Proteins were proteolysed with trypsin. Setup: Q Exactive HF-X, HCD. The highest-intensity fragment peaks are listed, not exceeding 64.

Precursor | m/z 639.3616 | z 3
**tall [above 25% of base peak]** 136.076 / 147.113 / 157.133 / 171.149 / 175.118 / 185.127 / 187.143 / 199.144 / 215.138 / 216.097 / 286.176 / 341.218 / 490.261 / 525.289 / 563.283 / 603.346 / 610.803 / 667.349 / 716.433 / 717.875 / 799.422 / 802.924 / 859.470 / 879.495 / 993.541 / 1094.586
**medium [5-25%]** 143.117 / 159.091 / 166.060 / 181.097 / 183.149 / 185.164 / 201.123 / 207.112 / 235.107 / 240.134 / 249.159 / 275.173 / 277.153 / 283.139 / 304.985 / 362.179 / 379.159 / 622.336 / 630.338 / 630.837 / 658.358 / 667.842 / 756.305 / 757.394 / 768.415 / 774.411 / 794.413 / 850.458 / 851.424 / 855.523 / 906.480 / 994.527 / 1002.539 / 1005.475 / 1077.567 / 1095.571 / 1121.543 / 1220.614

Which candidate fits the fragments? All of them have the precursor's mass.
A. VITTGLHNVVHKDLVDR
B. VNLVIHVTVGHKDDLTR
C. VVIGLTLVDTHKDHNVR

C = VVIGLTLVDTHKDHNVR.

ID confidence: confident, 99%
Identified fragments:
* 859.470 = y15++
* 802.924 = y14++
* 171.149 = a2
* 199.144 = b2
* 717.875 = y12++
* 175.118 = y1
* 525.289 = y4
* 610.803 = y10++
* 667.349 = y11++
* 774.411 = y13++
* 768.415 = y6
* 1121.543 = y9
* 794.413 = y14-NH3++
* 1220.614 = y10
* 850.458 = y15-H2O++